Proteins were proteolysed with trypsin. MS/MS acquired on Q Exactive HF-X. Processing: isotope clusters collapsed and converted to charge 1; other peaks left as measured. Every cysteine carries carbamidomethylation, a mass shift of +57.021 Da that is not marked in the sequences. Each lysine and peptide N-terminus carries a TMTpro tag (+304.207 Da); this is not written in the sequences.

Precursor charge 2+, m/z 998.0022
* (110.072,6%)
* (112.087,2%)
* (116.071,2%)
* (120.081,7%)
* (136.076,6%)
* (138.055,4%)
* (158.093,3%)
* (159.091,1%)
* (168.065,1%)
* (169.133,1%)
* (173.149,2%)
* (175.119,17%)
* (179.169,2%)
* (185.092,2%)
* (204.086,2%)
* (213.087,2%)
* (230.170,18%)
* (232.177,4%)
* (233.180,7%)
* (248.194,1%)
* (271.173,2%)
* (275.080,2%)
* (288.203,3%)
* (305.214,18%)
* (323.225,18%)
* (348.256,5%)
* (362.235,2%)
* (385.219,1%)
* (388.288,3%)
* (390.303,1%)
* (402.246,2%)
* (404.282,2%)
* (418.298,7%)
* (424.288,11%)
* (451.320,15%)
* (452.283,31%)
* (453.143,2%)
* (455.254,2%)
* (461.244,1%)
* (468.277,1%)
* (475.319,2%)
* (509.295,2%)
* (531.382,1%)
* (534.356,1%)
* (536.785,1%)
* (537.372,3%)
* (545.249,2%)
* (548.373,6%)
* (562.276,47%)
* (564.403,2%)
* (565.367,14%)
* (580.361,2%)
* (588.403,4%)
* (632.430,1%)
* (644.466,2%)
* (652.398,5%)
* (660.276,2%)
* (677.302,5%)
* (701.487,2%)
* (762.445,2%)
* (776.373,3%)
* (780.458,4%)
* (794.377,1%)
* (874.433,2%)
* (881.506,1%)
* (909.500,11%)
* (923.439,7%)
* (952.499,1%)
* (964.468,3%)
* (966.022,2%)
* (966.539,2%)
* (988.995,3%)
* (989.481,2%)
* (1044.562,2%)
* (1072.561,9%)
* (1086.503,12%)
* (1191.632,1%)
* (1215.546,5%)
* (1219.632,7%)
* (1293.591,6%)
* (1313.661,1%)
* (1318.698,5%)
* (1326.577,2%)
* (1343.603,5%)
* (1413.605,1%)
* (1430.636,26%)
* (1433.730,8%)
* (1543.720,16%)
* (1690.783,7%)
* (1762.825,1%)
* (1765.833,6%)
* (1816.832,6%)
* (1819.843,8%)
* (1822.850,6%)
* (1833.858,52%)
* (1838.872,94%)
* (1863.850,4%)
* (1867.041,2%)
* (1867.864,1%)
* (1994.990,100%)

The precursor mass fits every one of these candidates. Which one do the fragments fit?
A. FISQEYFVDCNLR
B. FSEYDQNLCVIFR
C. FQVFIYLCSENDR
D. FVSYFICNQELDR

(A)

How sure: 99%
Peaks accounted for: 112.087 Imm-R-NH3 | 120.081 Imm-F | 136.076 Imm-Y | 158.093 y1-NH3 | 175.119 y1 | 288.203 y2 | 305.214 cleaved tag | 385.219 y3-NH3 | 402.246 y3 | 424.288 a1 | 452.283 b1 | 537.372 a2 | 545.249 y4-NH3 | 562.276 y4 | 565.367 b2 | 652.398 b3 | 660.276 y5-NH3 | 677.302 y5 | 762.445 b4-H2O | 776.373 y6 | 780.458 b4 | 881.506 a5 | 909.500 b5 | 923.439 y7 | 988.995 prec-H2O++ | 989.481 prec-NH3++ | 1044.562 a6 | 1072.561 b6 | 1086.503 y8 | 1191.632 a7 | 1215.546 y9 | 1219.632 b7 | 1318.698 b8 | 1326.577 y10-NH3 | 1343.603 y10 | 1413.605 y11-NH3 | 1430.636 y11 | 1433.730 b9 | 1543.720 y12 | 1690.783 b11-NH3 | 1994.990 prec